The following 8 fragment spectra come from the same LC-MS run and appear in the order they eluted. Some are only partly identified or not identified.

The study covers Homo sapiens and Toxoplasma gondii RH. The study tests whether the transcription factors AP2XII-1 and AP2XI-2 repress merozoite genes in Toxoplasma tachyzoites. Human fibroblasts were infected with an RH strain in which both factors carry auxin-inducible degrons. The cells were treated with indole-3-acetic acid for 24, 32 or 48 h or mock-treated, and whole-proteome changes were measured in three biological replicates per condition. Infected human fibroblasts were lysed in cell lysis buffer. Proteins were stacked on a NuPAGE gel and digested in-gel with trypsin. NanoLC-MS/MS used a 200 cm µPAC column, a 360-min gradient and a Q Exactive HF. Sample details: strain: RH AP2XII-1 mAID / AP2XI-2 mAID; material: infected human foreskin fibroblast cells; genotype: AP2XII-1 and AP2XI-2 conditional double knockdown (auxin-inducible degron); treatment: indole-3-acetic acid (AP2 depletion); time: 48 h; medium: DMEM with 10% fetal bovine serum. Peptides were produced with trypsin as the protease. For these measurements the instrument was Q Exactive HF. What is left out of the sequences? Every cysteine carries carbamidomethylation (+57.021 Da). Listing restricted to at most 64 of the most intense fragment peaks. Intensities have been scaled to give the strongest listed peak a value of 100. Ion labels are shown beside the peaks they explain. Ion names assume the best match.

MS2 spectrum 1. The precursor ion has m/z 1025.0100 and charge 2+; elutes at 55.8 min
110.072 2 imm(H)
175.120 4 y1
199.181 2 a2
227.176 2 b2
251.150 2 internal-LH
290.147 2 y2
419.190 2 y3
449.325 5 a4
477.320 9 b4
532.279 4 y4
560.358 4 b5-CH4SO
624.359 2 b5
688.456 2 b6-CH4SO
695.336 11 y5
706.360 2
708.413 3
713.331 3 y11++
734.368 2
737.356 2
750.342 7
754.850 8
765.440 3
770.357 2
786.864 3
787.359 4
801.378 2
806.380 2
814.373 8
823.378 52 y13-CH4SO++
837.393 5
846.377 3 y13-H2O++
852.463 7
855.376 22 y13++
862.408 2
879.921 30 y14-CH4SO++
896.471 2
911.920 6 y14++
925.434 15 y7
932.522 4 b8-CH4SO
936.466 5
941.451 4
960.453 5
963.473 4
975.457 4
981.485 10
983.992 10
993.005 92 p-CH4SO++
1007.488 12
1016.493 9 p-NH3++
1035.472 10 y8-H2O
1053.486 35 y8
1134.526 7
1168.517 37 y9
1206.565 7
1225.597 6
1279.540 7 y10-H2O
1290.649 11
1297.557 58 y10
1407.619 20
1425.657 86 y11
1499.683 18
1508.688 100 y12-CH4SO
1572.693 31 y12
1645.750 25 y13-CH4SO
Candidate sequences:
- IILHM(+15.99)KEDQTEYLEDR 0.90

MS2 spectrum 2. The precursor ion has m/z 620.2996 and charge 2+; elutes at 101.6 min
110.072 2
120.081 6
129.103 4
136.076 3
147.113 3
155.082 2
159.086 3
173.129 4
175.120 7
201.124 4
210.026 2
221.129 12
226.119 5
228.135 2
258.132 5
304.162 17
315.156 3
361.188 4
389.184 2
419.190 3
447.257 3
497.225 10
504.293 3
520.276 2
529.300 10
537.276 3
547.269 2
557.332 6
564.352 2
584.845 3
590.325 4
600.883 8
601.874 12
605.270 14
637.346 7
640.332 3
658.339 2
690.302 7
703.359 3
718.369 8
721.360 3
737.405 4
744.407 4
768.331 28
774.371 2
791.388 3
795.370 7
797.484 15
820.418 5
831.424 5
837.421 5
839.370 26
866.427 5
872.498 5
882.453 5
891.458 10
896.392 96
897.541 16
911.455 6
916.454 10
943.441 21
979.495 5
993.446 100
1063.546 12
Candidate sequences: unknown
Several fragments fit a peptide of similar m/z: TFPGAYWDER (2+), giving y1 175.12, y2 304.16, y3 419.19, y4 605.27, y5 768.33, y6 839.37, y7 896.39, y8 993.45

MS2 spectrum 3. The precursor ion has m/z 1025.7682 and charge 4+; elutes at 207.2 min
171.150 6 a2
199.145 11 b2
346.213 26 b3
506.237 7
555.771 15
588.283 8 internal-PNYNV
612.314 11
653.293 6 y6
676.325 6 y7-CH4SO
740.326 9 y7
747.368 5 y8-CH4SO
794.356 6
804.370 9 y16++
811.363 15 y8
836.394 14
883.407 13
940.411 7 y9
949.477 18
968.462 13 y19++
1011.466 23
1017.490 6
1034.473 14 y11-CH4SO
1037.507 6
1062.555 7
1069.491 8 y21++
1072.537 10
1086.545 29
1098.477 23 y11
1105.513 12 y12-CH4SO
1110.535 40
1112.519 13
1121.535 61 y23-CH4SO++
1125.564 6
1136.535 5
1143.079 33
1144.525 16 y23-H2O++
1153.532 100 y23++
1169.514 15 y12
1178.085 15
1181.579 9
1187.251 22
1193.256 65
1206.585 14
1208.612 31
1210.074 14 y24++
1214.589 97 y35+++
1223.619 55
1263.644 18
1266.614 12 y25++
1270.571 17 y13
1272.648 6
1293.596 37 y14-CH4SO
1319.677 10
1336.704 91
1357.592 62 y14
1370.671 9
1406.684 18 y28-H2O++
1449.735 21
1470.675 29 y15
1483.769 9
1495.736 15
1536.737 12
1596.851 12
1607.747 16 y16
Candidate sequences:
- VVFLPNYNVSHAQVIIPASDLSQHISTAGTEASGTSNM(+15.99)K 0.90

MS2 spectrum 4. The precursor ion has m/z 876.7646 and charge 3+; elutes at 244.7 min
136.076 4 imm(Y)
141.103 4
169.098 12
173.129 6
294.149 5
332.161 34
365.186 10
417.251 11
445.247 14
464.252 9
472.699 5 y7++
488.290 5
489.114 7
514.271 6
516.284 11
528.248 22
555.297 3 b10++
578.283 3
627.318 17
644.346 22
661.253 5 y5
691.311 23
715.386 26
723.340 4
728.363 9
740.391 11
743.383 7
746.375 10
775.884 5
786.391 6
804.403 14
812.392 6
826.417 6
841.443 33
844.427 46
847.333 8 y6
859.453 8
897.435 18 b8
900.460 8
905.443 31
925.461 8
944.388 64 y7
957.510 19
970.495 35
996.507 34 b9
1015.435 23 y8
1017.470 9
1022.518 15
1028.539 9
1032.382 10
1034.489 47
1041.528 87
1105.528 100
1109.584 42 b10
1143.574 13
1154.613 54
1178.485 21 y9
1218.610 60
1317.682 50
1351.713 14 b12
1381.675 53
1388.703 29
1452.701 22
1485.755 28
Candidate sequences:
- (-17.03)-QVLQSDKDVLLEVYAPWCGHCK 0.90
Probable second peptide in the scan: SIPAYLAETLYYAM(+15.99)K (2+), giving y2 294.15, y3 365.19, y4 528.25, y5 691.31, y6 804.40, y7 905.44, y8 1034.49, y9 1105.53, y10 1218.61, y11 1381.68, y12 1452.70

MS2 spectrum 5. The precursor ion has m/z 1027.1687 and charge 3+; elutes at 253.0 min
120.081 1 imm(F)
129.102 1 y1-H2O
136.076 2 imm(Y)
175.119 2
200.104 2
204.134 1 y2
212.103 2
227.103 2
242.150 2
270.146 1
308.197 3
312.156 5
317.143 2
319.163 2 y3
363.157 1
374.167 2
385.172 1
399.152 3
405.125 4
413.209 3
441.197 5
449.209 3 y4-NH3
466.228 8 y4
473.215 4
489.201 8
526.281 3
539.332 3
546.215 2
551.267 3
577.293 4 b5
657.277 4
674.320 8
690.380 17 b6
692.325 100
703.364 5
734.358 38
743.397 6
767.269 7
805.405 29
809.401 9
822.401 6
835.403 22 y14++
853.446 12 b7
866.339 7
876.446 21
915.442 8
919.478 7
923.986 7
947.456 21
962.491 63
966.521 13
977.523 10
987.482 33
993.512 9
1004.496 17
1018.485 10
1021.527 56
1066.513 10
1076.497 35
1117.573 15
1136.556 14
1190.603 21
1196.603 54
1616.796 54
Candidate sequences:
- KGYEVIYMTDPIDEYAVQQLKEFDGK 0.65

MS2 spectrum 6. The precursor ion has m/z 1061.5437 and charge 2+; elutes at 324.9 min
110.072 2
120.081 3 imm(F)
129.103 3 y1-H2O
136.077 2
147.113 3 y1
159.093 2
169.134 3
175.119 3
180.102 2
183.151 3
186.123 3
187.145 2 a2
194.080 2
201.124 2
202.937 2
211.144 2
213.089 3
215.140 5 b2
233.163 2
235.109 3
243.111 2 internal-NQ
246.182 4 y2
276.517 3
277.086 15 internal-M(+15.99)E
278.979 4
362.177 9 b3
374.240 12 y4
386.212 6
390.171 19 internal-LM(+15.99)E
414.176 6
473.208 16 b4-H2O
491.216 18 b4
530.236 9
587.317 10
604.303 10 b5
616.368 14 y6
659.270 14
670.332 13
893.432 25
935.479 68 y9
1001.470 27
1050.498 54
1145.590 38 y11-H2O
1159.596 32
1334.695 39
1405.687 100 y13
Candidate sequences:
- TLM(+15.99)ELLNQLDGFDELGAVK 0.99

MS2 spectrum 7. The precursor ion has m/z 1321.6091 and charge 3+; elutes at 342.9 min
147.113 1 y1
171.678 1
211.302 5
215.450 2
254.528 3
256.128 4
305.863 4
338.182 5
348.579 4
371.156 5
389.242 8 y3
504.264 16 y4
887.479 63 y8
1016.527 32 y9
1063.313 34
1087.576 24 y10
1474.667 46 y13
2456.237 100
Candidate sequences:
- DSVDSSASVDGGQQGDLEKLEEEIEEEAEGVQVDLEK 0.60

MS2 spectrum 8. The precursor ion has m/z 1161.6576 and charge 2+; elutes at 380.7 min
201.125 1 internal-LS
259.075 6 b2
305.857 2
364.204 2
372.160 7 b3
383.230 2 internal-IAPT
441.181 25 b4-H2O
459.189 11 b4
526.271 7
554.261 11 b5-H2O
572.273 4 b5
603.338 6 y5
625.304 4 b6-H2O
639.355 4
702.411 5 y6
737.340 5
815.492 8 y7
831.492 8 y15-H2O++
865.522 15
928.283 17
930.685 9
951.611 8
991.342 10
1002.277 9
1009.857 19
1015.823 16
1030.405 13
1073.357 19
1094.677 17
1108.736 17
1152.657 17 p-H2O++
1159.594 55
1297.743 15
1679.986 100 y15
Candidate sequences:
- (-17.03)-QM(+15.99)LSIAPTLAQQLLLVDEVLK 0.90